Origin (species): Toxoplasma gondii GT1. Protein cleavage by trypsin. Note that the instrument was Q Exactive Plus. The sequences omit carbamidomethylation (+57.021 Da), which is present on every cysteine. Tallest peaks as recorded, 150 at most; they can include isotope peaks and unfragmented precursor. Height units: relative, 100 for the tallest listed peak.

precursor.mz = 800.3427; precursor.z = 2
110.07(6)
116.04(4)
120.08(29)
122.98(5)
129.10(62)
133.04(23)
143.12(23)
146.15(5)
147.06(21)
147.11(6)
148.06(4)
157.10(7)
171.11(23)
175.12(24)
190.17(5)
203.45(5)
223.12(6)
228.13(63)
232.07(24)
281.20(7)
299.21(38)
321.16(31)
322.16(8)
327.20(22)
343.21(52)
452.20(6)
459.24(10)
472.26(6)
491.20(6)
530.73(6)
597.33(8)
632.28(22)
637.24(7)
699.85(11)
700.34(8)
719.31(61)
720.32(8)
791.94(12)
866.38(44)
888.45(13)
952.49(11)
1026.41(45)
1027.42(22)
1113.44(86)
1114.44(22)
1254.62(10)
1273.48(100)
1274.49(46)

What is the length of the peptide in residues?
Its length is 14 residues.

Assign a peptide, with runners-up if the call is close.
GLGVCSCFSCEPAR [0.99]

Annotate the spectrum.
120.08 is Imm-F, 129.10 is internal-GV-CO, 133.04 is Imm-C(cam), 143.12 is a2+, 157.10 is internal-GV, 171.11 is b2+, 175.12 is y1+, 228.13 is b3+, 299.21 is a4+, 327.20 is b4+, 343.21 is y3+, 472.26 is y4+, 632.28 is y5+, 637.24 is y10++, 719.31 is y6+, 720.32 is y6+ 13C, 866.38 is y7+, 1026.41 is y8+, 1027.42 is y8+ 13C, 1113.44 is y9+, 1114.44 is y9+ 13C, 1273.48 is y10+, 1274.49 is y10+ 13C

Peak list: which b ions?
b2, b3 and b4.